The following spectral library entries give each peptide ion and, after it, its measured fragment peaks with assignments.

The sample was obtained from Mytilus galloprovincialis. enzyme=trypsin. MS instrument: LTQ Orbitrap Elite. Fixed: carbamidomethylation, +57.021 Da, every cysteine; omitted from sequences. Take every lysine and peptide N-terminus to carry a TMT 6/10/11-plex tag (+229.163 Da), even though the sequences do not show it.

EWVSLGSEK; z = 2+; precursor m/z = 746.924
101.070 (6)
110.071 (9)
120.080 (6)
136.075 (5)
173.149 (8)
175.118 (11)
175.156 (5)
180.207 (4)
188.159 (6)
202.365 (4)
223.834 (4)
230.170 (78) [whole tag]
253.241 (98)
255.247 (6)
255.261 (97)
259.274 (100)
296.200 (5)
303.222 (7)
328.029 (4)
331.217 (27) [a1]
351.310 (8)
359.212 (36) [b1]
363.891 (4)
372.961 (4)
374.205 (8)
376.276 (16) [y1]
417.863 (5)
458.703 (5)
461.836 (6)
505.316 (11) [y2]
517.294 (8) [a2]
541.352 (5)
545.290 (27) [b2]
607.543 (6)
616.363 (12) [a3]
635.225 (5)
644.360 (26) [b3]
649.370 (26) [y4]
653.900 (7)
685.480 (6)
704.415 (8)
731.392 (26) [b4]
785.739 (6)
849.487 (44) [y6]
948.546 (18) [y7]
1009.150 (7)
1027.005 (6)
1048.659 (7)
1079.836 (7)
1134.617 (21)
1136.602 (9)
1143.909 (7)
1161.615 (19)
1225.701 (7)
1269.843 (7)
1334.696 (23)
1335.711 (65)
1336.955 (8)
1337.716 (19)
1338.719 (20)
1339.702 (10)
1420.059 (7)
1441.112 (9)
1475.824 (9)
Confidence in the match: very strong